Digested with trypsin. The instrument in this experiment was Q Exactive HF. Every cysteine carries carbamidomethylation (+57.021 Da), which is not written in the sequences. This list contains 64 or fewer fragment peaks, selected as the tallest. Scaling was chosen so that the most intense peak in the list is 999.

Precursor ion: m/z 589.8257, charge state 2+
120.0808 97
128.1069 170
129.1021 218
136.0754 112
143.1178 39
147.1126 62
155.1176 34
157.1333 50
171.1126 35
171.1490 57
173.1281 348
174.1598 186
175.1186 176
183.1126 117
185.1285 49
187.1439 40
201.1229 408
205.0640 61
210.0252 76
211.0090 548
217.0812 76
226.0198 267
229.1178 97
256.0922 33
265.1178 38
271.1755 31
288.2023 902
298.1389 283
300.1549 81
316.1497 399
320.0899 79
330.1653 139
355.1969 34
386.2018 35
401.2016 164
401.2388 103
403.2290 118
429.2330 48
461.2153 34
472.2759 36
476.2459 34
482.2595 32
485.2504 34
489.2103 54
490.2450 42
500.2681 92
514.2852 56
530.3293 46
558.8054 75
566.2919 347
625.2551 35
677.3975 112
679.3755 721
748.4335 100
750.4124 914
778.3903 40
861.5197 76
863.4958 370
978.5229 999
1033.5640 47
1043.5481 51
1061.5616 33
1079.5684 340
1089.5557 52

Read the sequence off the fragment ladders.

Taking the precursor at m/z 589.8257 with its charge of 2+, we get a neutral mass of 1177.637 Da.

y series, C-terminal residue first, counted from water plus a proton (19.018):
y1 175.1186: +156.1008 = R
y2 288.2023: +113.0837 = L/I
y3 403.2290: +115.0267 = D
y4 566.2919: +163.0629 = Y
y5 679.3755: +113.0836 = L/I
y6 750.4124: +71.0369 = A
y7 863.4958: +113.0834 = L/I
y8 978.5229: +115.0271 = D
y9 1079.5684: +101.0455 = T
Difference between MH+ and the last y ion: 99.08 = V

b series, read from the N-terminus, starting from a proton (1.007):
b2 201.1229: +200.1156 = a gap consistent with L/I + S, or T + V
b3 316.1497: +115.0268 = D
b4 429.2330: +113.0833 = L/I
b5 500.2681: +71.0351 = A

matched_peptide = VTDLALYDIR; calculated_mass = 1177.634 Da. The ladders do not distinguish L from I.

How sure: 99%
Marked peaks:
  136.0754 imm. Y
  157.1333 internal LA-CO
  173.1281 a2
  175.1186 y1
  183.1126 b2-H2O
  185.1285 internal LA
  201.1229 b2
  217.0812 internal TD
  229.1178 internal DL
  271.1755 y2-NH3
  288.2023 y2
  298.1389 b3-H2O
  300.1549 internal DLA
  316.1497 b3
  330.1653 internal TDL
  386.2018 y3-NH3
  401.2016 internal TDLA
  401.2388 a4
  403.2290 y3
  429.2330 b4
  472.2759 a5
  482.2595 b5-H2O
  500.2681 b5
  566.2919 y4
  679.3755 y5
  750.4124 y6
  863.4958 y7
  978.5229 y8
  1061.5616 y9-H2O
  1079.5684 y9